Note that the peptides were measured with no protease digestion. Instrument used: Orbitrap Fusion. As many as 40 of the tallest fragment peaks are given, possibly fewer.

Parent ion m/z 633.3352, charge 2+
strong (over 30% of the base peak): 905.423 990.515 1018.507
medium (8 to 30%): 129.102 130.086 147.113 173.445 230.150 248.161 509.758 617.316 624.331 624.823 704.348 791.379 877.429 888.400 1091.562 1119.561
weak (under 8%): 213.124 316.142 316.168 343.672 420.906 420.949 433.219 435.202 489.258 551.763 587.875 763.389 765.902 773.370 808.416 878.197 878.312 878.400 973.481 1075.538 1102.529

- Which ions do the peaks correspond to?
  y1 +K = 147.11 | y2 +T = 248.16 | b4 = 489.26 | b5 +Q = 617.32 | b6 +S = 704.35 | b7 +S = 791.38 | b8 +N = 905.42 | b9 +L = 1018.51 | b9^2 = 509.76 | b10 +T = 1119.56 | y1-H2O = 129.10 | y1-NH3 = 130.09 | y2-H2O = 230.15 | b6-H2O^2 = 343.67 | b7-H2O = 773.37 | b8-NH3 = 888.40 | b10-NH3 = 1102.53 | b10-NH3^2 = 551.76 | a7 = 763.39 | a8 = 877.43 | a9 = 990.52 | a10 = 1091.56 | precursor-H2O^2 = 624.33 | precursor-NH3^2 = 624.82

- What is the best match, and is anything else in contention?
  RAFNQSSNLTK
Assignment confidence: 99%

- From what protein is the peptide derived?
  Zinc finger protein 724 (ZNF724, A8MTY0), residues 317 to 327.

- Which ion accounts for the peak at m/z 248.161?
  m/z 248.161: y2, the last 2 residues (TK), charge 1+.